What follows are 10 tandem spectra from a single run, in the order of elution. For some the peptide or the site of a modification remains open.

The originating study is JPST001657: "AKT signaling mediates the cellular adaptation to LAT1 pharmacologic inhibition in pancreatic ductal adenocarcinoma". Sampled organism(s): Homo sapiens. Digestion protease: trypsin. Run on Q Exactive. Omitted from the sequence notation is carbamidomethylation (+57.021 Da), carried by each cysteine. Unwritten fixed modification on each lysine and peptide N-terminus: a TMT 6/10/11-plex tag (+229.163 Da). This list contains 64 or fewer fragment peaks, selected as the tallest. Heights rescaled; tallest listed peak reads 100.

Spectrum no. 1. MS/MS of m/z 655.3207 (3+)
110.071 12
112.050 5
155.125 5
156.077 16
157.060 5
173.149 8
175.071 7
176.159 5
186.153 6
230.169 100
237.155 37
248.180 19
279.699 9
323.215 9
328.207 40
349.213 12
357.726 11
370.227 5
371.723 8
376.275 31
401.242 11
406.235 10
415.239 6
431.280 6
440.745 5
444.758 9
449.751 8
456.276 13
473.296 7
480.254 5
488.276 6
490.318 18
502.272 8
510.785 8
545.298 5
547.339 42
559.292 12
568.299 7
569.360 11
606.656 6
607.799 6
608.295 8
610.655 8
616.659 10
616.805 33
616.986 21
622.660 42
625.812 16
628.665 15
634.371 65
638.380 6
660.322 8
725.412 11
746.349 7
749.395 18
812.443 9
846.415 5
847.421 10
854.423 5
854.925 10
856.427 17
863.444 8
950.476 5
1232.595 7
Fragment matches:
376.275 → y1
490.318 → y2
547.339 → y3
634.371 → y4
749.395 → y5
863.444 → y6
950.476 → y7
237.155 → b2(2+)
846.415 → y6-NH3
456.276 → b2-NH3
569.360 → b3-NH3
328.207 → b4-H3PO4(2+)
371.723 → b5-H3PO4(2+)
415.239 → b6-H3PO4(2+)
502.272 → b8-H3PO4(2+)
559.292 → b9-H3PO4(2+)
1232.595 → b10-H3PO4
616.805 → b10-H3PO4(2+)
660.322 → b11-H3PO4(2+)
622.660 → precursor-H3PO4(3+)
157.060 → int. SS-H2O
175.071 → int. SS
230.169 → tag ion
Top hit: SRLS[Phospho]SSSSNDSGNK (very likely, 95%)
Measured neutral mass: 1962.940 Da

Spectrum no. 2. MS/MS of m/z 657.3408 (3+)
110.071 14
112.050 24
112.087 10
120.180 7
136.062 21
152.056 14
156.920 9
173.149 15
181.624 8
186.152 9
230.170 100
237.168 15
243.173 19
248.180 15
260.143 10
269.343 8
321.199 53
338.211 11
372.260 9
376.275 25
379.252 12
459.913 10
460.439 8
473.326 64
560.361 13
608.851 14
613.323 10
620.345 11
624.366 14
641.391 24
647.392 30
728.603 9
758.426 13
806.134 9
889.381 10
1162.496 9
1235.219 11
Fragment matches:
376.275 → y1
473.326 → y2
237.168 → y2(2+)
560.361 → y3
647.392 → y4
243.173 → b2(2+)
758.426 → y5-NH3
641.391 → b4-H3PO4
321.199 → b4-H3PO4(2+)
613.323 → b10-H3PO4(2+)
112.087 → immonium R-NH3
230.170 → tag ion
Top hit: VRSS[Phospho]PSGNTQSSPK (likely, 80%); VRS[Phospho]SPSGNTQSSPK (long shot, 5%)
These differ only in where the modification sits.
Measured neutral mass: 1969.001 Da

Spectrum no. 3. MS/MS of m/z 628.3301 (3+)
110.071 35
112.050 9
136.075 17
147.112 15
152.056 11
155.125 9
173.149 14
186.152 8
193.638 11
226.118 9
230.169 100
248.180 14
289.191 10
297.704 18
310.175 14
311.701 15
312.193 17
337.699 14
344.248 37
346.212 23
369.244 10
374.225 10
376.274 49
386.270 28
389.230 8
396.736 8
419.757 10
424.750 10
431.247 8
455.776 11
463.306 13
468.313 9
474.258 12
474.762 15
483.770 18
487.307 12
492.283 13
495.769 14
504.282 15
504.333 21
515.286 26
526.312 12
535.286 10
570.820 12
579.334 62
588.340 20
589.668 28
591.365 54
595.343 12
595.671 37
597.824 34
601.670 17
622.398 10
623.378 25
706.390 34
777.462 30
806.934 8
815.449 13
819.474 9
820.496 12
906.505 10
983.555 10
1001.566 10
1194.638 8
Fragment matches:
376.274 → y1
504.333 → y2
591.365 → y3
706.390 → y4
819.474 → y5
906.505 → y6
386.270 → b1
193.638 → b1(2+)
622.398 → b3
311.701 → b3(2+)
487.307 → y2-NH3
468.313 → b2-NH3
346.212 → b4-H3PO4(2+)
396.736 → b5-H3PO4(2+)
483.770 → b7-H3PO4(2+)
1194.638 → b9-H3PO4
597.824 → b9-H3PO4(2+)
595.671 → precursor-H3PO4(3+)
110.071 → immonium H
230.169 → tag ion
Top hit: RVHS[Phospho]TSSLDSQK (very likely, 95%)
Measured neutral mass: 1881.968 Da

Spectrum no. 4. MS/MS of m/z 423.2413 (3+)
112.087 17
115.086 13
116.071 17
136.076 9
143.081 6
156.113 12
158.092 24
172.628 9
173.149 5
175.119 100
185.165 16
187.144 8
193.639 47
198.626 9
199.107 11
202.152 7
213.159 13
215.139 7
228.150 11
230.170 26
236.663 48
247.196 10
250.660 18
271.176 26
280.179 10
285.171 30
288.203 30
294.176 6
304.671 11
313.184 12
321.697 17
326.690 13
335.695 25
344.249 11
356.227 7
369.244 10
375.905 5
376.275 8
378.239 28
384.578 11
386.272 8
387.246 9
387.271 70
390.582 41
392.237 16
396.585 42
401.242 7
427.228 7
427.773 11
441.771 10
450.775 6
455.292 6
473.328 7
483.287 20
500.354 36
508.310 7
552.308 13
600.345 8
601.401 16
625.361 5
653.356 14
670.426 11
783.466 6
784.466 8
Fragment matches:
175.119 → y1
288.203 → y2
387.271 → y3
500.354 → y4
601.401 → y5
386.272 → b1
193.639 → b1(2+)
250.660 → b2(2+)
158.092 → y1-NH3
271.176 → y2-NH3
670.426 → y6-H3PO4
784.466 → y7-H3PO4
483.287 → b2-NH3
285.171 → b3-H3PO4(2+)
335.695 → b4-H3PO4(2+)
783.466 → b5-H3PO4
392.237 → b5-H3PO4(2+)
441.771 → b6-H3PO4(2+)
390.582 → precursor-H3PO4(3+)
185.165 → int. IV-CO
187.144 → int. TI-CO
213.159 → int. IV
215.139 → int. TI
112.087 → immonium R-NH3
230.170 → tag ion
Top hit: RNS[Phospho]TIVLR (near certain, 98%)
Measured neutral mass: 1266.702 Da

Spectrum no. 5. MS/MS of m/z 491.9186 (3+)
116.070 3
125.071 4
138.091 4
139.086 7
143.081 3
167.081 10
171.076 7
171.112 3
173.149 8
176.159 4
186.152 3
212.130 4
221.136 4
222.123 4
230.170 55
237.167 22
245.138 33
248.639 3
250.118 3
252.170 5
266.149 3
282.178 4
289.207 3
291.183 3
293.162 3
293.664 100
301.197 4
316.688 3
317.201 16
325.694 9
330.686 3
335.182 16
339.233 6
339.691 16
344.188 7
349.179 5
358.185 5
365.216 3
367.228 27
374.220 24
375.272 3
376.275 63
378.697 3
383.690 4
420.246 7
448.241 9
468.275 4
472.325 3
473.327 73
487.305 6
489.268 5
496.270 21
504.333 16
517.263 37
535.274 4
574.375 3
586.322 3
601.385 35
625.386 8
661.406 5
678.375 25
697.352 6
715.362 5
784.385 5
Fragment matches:
376.275 → y1
473.327 → y2
237.167 → y2(2+)
574.375 → y3
661.406 → y4
317.201 → b1
448.241 → b2
517.263 → b3-H3PO4
715.362 → b5-H3PO4
289.207 → a1
420.246 → a2
230.170 → tag ion
Top hit: SMS[Phospho]PTSTPK (likely, 70%); SMSPT[Phospho]STPK (long shot, 30%)
These differ only in where the modification sits.
Measured neutral mass: 1472.734 Da

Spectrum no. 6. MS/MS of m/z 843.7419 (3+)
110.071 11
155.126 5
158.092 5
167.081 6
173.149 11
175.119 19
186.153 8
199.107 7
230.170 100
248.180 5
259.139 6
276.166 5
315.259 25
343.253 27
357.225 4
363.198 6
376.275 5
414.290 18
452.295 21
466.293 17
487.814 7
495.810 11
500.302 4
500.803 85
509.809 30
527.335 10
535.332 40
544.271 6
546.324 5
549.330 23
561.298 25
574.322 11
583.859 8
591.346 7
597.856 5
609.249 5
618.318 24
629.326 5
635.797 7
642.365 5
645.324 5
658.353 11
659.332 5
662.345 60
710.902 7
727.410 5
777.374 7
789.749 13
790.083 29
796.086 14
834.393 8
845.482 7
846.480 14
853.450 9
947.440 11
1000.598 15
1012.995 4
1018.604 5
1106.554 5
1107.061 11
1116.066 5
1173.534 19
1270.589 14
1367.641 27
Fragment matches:
175.119 → y1
276.166 → y2
363.198 → y3
561.298 → y5
662.345 → y6
777.374 → y7
343.253 → b1
414.290 → b2
574.322 → b3
466.293 → b4(2+)
158.092 → y1-NH3
259.139 → y2-NH3
544.271 → y5-NH3
645.324 → y6-NH3
947.440 → y9-CH4SO
1173.534 → y11-CH4SO
1270.589 → y12-CH4SO
1367.641 → y13-CH4SO
1000.598 → b5-H3PO4
500.803 → b5-H3PO4(2+)
549.330 → b6-H3PO4(2+)
597.856 → b7-H3PO4(2+)
710.902 → b9-H3PO4(2+)
315.259 → a1
546.324 → a3
199.107 → int. TP
230.170 → tag ion
Top hit: IACKS[Phospho]PPPESM[Oxidation]DTPTSTR (near certain, 99%)
Measured neutral mass: 2528.204 Da

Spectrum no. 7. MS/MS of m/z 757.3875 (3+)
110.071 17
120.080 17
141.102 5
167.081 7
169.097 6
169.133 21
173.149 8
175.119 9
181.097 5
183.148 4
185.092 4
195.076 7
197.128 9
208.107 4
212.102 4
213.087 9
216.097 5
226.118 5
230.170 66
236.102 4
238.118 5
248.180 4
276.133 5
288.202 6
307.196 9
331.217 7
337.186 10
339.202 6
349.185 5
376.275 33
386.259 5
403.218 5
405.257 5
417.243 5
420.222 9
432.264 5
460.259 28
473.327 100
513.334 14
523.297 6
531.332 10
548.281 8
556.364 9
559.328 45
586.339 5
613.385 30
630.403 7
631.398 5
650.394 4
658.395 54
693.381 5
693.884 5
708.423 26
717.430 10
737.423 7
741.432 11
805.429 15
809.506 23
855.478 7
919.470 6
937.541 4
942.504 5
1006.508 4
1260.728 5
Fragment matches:
376.275 → y1
473.327 → y2
331.217 → b1
460.259 → b2
559.328 → b3
658.395 → b4
805.429 → b5
919.470 → b6
1006.508 → b7
556.364 → y3-H3PO4
613.385 → y4-H3PO4
307.196 → y4-H3PO4(2+)
809.506 → y6-H3PO4
405.257 → y6-H3PO4(2+)
741.432 → b5-CH4SO
855.478 → b6-CH4SO
942.504 → b7-CH4SO
432.264 → a2
531.332 → a3
630.403 → a4
169.133 → int. PV-CO
197.128 → int. PV
216.097 → int. SQ
230.170 → tag ion
Top hit: TEVVM[Oxidation]NSQQTPVGT[Phospho]PK (near certain, 98%)
Measured neutral mass: 2269.141 Da

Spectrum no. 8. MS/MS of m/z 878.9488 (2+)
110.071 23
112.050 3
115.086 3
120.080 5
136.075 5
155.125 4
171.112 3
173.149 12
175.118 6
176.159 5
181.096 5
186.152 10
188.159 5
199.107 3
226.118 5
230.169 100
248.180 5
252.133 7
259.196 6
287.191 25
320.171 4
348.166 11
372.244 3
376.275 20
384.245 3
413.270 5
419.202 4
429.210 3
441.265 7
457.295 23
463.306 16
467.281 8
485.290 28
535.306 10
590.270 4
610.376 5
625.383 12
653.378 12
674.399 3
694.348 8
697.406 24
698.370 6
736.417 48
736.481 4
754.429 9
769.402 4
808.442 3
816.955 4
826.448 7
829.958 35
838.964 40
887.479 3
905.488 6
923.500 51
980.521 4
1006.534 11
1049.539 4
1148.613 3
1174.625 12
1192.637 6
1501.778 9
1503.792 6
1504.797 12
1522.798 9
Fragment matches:
376.275 → y1
463.306 → y2
610.376 → y3
697.406 → y4
826.448 → y5
923.500 → y6
287.191 → b1
384.245 → b2
485.290 → b3
653.378 → b5
808.442 → y5-H2O
905.488 → y6-H2O
1006.534 → y7-H3PO4
1174.625 → y9-H3PO4
467.281 → b3-H2O
736.417 → b6-H3PO4
1049.539 → b9-H3PO4
259.196 → a1
457.295 → a3
625.383 → a5
829.958 → precursor-H3PO4(2+)
171.112 → int. PT-CO
181.096 → int. PT-H2O
199.107 → int. PT
120.080 → immonium F
230.169 → tag ion
Top hit: GPTPAT[Phospho]PESFSK (near certain, 99%)
Measured neutral mass: 1755.883 Da

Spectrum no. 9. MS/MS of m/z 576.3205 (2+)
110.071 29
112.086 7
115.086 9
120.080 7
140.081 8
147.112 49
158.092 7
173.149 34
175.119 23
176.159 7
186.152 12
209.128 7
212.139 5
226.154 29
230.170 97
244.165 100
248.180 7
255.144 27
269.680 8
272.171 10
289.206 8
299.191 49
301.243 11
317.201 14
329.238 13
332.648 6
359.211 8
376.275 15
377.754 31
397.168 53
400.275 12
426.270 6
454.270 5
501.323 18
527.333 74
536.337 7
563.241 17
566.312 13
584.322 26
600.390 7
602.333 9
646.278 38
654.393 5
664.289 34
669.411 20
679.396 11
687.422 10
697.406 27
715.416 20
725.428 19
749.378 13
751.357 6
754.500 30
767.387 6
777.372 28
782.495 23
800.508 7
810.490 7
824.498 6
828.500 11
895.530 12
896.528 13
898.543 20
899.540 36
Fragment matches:
175.119 → y1
272.171 → y2
329.238 → b1
400.275 → b2
501.323 → b3
600.390 → b4
767.387 → b5
158.092 → y1-NH3
255.144 → y2-NH3
654.393 → y6-H3PO4
725.428 → y7-H3PO4
669.411 → b5-H3PO4
749.378 → b5-H2O
782.495 → b6-H3PO4
301.243 → a1
527.333 → precursor-H3PO4(2+)
112.086 → immonium R-NH3
230.170 → tag ion
Top hit: VATVS[Phospho]LPR (near certain, 99%)
Measured neutral mass: 1150.626 Da

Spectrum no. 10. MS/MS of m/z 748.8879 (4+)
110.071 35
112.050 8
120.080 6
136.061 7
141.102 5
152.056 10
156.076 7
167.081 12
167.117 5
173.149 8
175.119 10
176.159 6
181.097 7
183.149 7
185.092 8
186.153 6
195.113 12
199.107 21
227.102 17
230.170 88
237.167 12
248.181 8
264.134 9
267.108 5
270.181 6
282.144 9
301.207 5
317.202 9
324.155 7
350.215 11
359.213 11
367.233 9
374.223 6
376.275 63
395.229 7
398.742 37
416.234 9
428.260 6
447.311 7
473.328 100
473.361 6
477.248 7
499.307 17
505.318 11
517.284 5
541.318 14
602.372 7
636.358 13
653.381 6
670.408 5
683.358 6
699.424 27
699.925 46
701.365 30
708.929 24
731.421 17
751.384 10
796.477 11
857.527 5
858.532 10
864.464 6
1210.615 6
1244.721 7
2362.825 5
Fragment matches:
376.275 → y1
473.328 → y2
237.167 → y2(2+)
602.372 → y3
699.424 → y4
350.215 → y4(2+)
796.477 → y5
398.742 → y5(2+)
301.207 → b1
416.234 → b2
517.284 → b3
701.365 → b5-H3PO4
264.134 → int. PPS-H2O
282.144 → int. PPS
324.155 → int. EPP
395.229 → int. PPSL
477.248 → int. PIHE
110.071 → immonium H
230.170 → tag ion
Top hit: ADTTT[Phospho]PTTIDPIHEPPSLPPEPK (toss-up, 55%); ADTT[Phospho]TPTTIDPIHEPPSLPPEPK (long shot, 25%); something unlisted (long shot, 20%)
These differ only in where the modification sits.
Measured neutral mass: 2991.522 Da